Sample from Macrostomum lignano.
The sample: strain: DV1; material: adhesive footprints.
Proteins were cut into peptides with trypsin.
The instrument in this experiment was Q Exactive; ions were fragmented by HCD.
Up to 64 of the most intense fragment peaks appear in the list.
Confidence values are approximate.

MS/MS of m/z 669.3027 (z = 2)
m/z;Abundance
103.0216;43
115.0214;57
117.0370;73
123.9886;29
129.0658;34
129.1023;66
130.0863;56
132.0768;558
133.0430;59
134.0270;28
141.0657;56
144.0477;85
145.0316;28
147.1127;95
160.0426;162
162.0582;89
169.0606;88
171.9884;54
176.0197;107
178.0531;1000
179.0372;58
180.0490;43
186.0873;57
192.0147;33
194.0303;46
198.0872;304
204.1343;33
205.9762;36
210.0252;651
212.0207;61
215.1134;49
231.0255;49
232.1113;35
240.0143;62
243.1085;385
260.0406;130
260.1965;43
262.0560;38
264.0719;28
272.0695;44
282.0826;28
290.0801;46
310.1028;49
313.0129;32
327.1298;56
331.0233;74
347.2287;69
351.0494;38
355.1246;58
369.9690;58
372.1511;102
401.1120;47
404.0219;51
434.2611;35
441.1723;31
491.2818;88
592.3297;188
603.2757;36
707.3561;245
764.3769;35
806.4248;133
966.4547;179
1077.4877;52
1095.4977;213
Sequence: (+57.02)-GQEC(+57.02)VDTGSSIK, more likely than not, 65% or anything else, less likely, 35%
Measured neutral mass: 1336.591 Da
Fragment matches: 129.1023 is y1-H2O, 130.0863 is y1-NH3, 133.0430 is immonium C(cam), 147.1127 is y1, 215.1134 is a2, 243.1085 is b2, 260.1965 is y2, 347.2287 is y3, 355.1246 is b3-NH3, 372.1511 is b3, 434.2611 is y4, 491.2818 is y5, 592.3297 is y6, 603.2757 is y11-H2O++, 707.3561 is y7, 806.4248 is y8, 966.4547 is y9, 1077.4877 is y10-H2O, 1095.4977 is y10